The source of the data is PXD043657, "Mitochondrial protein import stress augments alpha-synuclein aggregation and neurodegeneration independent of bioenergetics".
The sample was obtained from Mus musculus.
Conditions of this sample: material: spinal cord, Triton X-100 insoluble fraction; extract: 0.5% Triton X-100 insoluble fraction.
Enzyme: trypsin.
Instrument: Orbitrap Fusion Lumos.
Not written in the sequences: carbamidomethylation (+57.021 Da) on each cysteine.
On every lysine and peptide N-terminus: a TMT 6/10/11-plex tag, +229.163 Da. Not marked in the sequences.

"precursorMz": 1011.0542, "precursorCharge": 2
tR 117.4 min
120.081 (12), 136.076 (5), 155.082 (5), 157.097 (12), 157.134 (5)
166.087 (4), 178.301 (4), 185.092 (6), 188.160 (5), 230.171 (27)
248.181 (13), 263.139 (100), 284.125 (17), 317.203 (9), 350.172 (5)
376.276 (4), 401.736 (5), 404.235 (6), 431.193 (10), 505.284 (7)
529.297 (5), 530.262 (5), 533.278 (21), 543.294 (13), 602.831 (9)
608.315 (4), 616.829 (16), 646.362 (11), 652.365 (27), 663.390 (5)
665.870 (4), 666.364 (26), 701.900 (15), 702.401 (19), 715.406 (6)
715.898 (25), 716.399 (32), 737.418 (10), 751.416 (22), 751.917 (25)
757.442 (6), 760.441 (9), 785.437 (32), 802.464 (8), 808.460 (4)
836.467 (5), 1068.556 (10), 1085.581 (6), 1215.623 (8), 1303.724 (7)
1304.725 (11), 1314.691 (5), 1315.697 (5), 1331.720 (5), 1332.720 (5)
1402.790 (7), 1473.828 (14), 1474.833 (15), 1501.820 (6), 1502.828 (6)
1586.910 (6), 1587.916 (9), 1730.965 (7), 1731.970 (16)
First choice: SSELRPGEFVVAIGSPF (prob. 99%)
Mods: only the fixed ones | Formula: C90[13C]4H146N21[15N]O27 | Precursor error: +5.2 ppm | Protein's organism: Mus musculus | Measured neutral mass: 2020.094 Da | Termini: one end was not made by the enzyme | Residues the ladder does not order: P6-E8, I13-G14
Interpreted peaks: 166.09 y1, 263.14 y2, 350.17 y3, 317.20 b1, 404.24 b2, 533.28 b3, 646.36 b4, 802.46 b5, 1085.58 b8, 543.29 b8^2+, 616.83 b9^2+, 1331.72 b10, 666.36 b10^2+, 715.90 b11^2+, 1501.82 b12, 751.42 b12^2+, 836.47 b14^2+, 785.44 b5-NH3, 1068.56 b8-NH3, 1215.62 b9-NH3, 608.32 b9-NH3^2+, 1314.69 b10-NH3, 505.28 a3, 1303.72 a10, 1473.83 a12, 155.08 internal PG, 157.10 internal SP-CO, 185.09 internal SP, 284.13 internal PGE, 431.19 internal PGEF, 530.26 internal PGEFV, 120.08 imm. F, 230.17 whole tag, 716.40 b11^2+ iso1, 751.92 b12^2+ iso1, 1315.70 b10-NH3 iso1, 1332.72 b10 iso1, 1474.83 a12 iso1, 1502.83 b12 iso1